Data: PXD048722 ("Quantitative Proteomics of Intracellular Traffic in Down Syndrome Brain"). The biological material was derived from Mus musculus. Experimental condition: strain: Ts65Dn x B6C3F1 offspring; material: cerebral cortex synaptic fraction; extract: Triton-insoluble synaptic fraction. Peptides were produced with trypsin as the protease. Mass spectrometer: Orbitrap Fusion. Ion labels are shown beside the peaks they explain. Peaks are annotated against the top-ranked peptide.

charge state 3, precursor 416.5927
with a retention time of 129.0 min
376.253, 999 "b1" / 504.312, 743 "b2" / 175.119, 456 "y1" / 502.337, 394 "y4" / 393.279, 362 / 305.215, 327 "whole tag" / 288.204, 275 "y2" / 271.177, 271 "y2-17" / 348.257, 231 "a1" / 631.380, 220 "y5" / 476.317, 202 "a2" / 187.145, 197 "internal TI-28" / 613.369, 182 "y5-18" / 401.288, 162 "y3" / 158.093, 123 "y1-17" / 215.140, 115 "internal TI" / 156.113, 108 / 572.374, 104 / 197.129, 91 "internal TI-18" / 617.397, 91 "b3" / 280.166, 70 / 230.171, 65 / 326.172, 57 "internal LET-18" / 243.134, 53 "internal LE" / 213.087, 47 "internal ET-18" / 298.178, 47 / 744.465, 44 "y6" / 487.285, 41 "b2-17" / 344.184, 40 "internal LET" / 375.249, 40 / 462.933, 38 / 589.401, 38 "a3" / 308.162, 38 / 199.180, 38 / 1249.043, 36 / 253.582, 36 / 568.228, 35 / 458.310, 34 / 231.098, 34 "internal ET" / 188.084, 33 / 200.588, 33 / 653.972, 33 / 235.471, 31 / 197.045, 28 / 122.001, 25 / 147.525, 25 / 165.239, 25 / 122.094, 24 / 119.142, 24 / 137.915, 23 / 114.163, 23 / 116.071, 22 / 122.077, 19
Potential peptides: {"[TMTpro]-AQLETILR": "99%"}
Modifications: a TMTpro tag on the N-terminus
Precursor mass error: -0.6 ppm
Cleavages seen: 7 of 7
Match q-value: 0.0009
Protein match: Epidermal growth factor receptor substrate 15-like 1 (Eps15l1, Q60902)
Organism: Mus musculus
Neutral mass: 1246.756 Da